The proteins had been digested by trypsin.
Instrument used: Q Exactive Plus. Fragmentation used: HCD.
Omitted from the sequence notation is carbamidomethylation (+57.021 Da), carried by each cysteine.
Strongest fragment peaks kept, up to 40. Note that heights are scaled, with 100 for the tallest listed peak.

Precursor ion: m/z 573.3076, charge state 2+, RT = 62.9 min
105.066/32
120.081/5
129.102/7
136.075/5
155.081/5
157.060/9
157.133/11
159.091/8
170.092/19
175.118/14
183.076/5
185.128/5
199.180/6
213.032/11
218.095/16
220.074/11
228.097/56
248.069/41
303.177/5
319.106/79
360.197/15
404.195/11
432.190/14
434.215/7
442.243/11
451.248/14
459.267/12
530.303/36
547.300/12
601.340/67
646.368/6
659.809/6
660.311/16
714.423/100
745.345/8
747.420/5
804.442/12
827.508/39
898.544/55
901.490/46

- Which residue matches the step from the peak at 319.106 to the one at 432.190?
  The gap equals 113.084 and corresponds to leucine or isoleucine (L/I), which has a residue mass of 113.084.

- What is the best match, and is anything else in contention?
  SCAILAAVGQR, probability 99%

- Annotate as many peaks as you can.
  {"y1": 175.118, "y2": 303.177, "y3": 360.197, "y4": 459.267, "y5": 530.303, "y6": 601.340, "y7": 714.423, "y8": 827.508, "y9": 898.544, "b2": 248.069, "b3": 319.106, "b4": 432.190, "y4-NH3": 442.243, "a2": 220.074, "a4": 404.195, "internal AI-CO": 157.133, "internal AI": 185.128}
Likely co-fragmented peptide: NMPGTVIAMGR/2 at m/z 573.79, with y4 434.215, y5 547.300, y6 646.368, y7 747.420, y8 804.442, y9 901.490